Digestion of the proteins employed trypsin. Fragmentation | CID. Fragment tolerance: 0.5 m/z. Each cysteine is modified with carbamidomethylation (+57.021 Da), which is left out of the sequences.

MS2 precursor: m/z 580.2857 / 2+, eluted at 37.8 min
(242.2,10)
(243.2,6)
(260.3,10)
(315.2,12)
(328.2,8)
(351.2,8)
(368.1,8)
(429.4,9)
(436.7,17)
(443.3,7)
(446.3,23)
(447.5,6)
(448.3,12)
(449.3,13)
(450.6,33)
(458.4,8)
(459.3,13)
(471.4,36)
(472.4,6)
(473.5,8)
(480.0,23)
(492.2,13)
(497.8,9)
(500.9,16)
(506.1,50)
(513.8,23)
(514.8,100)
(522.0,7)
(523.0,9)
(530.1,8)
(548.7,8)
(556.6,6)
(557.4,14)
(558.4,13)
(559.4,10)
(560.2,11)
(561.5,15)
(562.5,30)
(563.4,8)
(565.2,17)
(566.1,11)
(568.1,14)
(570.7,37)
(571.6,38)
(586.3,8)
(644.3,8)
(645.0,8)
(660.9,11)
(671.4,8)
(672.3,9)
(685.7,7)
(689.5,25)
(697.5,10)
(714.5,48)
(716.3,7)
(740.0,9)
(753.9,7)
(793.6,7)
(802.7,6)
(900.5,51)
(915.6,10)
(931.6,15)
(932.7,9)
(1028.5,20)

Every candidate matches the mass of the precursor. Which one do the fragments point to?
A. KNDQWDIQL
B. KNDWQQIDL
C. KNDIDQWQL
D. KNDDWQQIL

C: KNDIDQWQL. Number of matched b and y ions: 8 for A, 5 for B, 12 for C and 8 for D.

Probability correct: 0.99
Interpreted peaks:
514.8: b8²⁺
900.5: b7
714.5: b6
571.6: precursor-H2O²⁺
471.4: b4
689.5: y5
446.3: y3
1028.5: b8
557.4: y4-NH3
242.2: y2-H2O
697.5: b6-NH3
260.3: y2
671.4: y5-H2O
586.3: b5
443.3: a4
447.5: y3 M+1
472.4: b4 M+1